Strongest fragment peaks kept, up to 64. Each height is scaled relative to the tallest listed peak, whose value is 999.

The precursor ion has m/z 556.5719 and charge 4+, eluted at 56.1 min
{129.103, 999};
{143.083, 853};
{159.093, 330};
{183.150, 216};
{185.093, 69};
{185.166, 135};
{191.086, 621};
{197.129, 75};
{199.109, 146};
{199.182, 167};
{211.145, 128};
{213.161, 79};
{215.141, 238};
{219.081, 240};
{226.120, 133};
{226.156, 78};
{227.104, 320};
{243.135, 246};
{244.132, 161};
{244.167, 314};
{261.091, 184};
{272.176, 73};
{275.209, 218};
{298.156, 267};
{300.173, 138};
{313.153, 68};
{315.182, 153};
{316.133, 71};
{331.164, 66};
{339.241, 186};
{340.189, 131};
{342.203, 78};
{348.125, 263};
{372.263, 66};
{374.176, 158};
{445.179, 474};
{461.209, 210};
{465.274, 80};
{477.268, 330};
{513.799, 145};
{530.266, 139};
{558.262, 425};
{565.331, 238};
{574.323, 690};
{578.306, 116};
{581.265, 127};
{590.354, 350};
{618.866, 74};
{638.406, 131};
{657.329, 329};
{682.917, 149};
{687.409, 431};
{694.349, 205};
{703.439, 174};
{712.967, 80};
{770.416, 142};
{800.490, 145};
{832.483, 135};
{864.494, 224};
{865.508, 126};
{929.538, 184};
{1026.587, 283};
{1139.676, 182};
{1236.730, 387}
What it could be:
#1 SMELVLWKPLPELLSDKPK (99%)
PTMs: none
Chemical formula: C104H171N23O28S
Explained intensity: 46%
Bonds covered: 13 of 18
From protein: Coiled-coil domain-containing protein 117 (CCDC117, Q8IWD4)
Taxon: Homo sapiens
Order taken from the database: S1-M2, V5-W7, S15-D16, P18-K19
Identified fragments:
y1-H2O 129.103
y5 574.323
a2 191.086
y6 687.409
y11 1236.730
immonium W 159.093
y2 244.167
y9 1026.587
b3 348.125
b2 219.081
b4 461.209
internal KPL 339.241
y8 929.538
y10 1139.676
internal MEL 374.176
y12^2 682.917
y9^2 513.799
y7 800.490
internal LPE 340.189
y8^2 465.274
y2-H2O 226.156
internal ELV 342.203
y11^2 618.866
internal SDK-H2O 313.153
y3 372.263
internal SDK 331.164

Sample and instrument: Material from Homo sapiens was analysed. Fragment ions were generated by HCD.